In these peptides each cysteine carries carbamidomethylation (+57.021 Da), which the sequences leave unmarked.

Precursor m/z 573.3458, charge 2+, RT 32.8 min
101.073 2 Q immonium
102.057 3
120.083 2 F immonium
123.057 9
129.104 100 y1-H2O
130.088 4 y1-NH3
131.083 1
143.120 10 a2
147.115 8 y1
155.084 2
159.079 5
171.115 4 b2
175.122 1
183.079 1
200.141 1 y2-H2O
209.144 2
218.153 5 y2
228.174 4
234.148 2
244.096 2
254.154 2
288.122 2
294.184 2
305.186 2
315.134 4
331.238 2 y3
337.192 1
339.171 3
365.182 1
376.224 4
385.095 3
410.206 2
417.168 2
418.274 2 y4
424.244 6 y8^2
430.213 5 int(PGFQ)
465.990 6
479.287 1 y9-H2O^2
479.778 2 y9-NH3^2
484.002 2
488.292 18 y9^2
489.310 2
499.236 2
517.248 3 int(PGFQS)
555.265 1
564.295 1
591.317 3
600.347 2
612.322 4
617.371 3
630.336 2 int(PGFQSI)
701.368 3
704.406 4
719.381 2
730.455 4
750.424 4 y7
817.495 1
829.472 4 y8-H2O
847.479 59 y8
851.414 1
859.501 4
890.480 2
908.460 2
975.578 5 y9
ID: AVKPGFQSIAK [0.99]
Molecular formula: C53H88N14O14
Monoisotopic mass: 1144.6604 Da
Backbone bonds with an ion: 7 of 10
Species: Carnobacterium divergens
Order not fixed by the main ion series: A1-V2, G5-Q7

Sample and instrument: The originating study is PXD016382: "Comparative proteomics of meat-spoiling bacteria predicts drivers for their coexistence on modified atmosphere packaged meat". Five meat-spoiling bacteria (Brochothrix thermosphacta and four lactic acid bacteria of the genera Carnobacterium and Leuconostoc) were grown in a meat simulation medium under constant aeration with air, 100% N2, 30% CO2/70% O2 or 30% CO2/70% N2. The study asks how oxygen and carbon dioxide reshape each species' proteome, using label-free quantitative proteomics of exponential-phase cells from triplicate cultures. Recorded for this sample: material: bacterial cells; medium: meat simulation medium; time: exponential growth phase. The protease used was trypsin. Spectra were recorded on Q Exactive HF-X using HCD fragmentation.